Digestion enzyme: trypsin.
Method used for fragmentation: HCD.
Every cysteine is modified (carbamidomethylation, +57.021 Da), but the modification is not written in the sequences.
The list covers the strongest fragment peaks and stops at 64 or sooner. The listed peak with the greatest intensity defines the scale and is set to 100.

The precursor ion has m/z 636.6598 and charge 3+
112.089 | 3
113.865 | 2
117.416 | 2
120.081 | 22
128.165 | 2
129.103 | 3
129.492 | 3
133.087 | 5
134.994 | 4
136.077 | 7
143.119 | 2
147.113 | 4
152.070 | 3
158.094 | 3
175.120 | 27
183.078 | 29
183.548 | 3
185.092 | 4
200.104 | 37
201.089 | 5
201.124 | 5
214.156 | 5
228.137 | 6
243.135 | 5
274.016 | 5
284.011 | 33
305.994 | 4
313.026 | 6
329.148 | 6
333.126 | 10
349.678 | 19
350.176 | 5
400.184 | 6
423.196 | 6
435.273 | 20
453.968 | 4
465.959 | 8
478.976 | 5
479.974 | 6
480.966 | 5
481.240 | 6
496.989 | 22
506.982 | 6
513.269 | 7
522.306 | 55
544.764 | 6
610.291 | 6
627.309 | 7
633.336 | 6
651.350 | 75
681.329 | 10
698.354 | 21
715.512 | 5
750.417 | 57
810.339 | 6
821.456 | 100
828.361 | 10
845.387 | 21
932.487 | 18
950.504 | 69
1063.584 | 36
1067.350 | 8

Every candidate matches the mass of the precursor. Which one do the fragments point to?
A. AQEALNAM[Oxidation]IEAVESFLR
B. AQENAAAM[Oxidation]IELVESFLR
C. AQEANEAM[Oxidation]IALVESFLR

Candidate A: AQEALNAM[Oxidation]IEAVESFLR.

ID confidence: 99%
Assignments:
immonium R-NH3 112.09
immonium F 120.08
y1-NH3 158.09
y1 175.12
b2-NH3 183.08
b2 200.10
internal EA 201.09
internal LN 228.14
internal IE 243.14
b3 329.15
internal NAM[Oxidation] 333.13
b4 400.18
y3 435.27
b5 513.27
y4 522.31
b6-NH3 610.29
b6 627.31
y5-H2O 633.34
y5 651.35
b7-NH3 681.33
b7 698.35
y6 750.42
y7 821.46
b8-NH3 828.36
b8 845.39
y8-H2O 932.49
y8 950.50
y9 1063.58